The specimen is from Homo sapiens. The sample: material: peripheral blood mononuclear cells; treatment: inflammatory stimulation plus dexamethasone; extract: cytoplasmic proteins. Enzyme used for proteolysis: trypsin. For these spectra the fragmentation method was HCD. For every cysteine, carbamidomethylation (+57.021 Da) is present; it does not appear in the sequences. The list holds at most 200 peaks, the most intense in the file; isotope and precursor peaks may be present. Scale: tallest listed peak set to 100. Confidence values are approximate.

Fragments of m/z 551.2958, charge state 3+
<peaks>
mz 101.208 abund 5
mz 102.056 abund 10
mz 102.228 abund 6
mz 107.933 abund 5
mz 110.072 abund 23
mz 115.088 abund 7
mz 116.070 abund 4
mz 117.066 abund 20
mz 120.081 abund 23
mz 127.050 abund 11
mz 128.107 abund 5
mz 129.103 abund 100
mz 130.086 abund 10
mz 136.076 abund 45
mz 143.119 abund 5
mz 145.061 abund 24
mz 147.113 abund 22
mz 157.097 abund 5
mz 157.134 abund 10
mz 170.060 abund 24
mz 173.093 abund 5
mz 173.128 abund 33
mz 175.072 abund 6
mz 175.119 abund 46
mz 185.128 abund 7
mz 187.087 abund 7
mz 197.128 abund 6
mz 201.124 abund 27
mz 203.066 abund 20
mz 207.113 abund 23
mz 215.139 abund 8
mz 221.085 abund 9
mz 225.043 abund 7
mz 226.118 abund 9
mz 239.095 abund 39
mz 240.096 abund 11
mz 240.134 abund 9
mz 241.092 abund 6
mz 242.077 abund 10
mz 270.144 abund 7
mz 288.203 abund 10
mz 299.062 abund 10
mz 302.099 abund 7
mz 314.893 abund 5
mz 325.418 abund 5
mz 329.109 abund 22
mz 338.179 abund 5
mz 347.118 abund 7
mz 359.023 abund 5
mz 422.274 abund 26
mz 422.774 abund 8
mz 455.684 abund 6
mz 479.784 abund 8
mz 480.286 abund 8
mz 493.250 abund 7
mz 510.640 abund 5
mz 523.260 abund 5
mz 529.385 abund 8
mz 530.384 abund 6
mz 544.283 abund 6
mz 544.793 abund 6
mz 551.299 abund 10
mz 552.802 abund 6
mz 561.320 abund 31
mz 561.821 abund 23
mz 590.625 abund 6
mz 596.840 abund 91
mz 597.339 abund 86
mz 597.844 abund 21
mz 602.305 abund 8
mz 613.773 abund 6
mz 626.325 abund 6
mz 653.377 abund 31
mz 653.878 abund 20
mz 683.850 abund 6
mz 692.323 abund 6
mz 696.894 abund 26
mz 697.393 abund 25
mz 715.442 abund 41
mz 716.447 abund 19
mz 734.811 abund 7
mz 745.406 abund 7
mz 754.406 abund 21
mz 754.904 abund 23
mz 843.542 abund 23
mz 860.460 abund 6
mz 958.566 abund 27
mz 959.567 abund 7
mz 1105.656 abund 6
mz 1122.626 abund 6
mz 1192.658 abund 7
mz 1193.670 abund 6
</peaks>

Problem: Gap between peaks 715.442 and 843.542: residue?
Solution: The gap is 128.100, which matches lysine (K), residue mass 128.095.

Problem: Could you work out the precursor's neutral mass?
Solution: Result 1650.866 Da; calc: (m/z − 1.00728) × 3.

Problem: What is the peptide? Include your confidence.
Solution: GSDSIAYDKGEKLLR
Confidence: 99%

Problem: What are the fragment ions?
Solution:
* 175.119 = y1+
* 288.203 = y2+
* 529.385 = y4+
* 715.442 = y6+
* 843.542 = y7+
* 422.274 = y7++
* 958.566 = y8+
* 479.784 = y8++
* 561.320 = y9++
* 1192.658 = y10+
* 596.840 = y10++
* 653.377 = y11++
* 696.894 = y12++
* 754.406 = y13++
* 145.061 = b2+
* 347.118 = b4+
* 745.406 = y13-H2O++
* 127.050 = b2-H2O+
* 242.077 = b3-H2O+
* 329.109 = b4-H2O+
* 117.066 = a2+
* 157.134 = int(IA-CO)
* 173.128 = int(SI-CO)
* 175.072 = int(SD-CO)
* 185.128 = int(IA)
* 201.124 = int(SI)
* 203.066 = int(SD)
* 102.056 = immonium E
* 136.076 = immonium Y
* 422.774 = y7++ M+1
* 480.286 = y8++ M+1
* 530.384 = y4+ M+1
* 561.821 = y9++ M+1
* 597.339 = y10++ M+1
* 597.844 = y10++ M+2
* 653.878 = y11++ M+1
* 697.393 = y12++ M+1
* 716.447 = y6+ M+1
* 754.904 = y13++ M+1
* 959.567 = y8+ M+1
* 1193.670 = y10+ M+1

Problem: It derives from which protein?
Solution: Alpha-adducin (ADD1, P35611), residues 132 to 146.

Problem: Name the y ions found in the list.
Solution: y1, y2, y4, y6, y7, y8, y9, y10, y11, y12 and y13.

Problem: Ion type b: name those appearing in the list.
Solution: b2 and b4.

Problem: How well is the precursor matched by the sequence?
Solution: Error in ppm: +4.8 (calculated m/z 551.2932).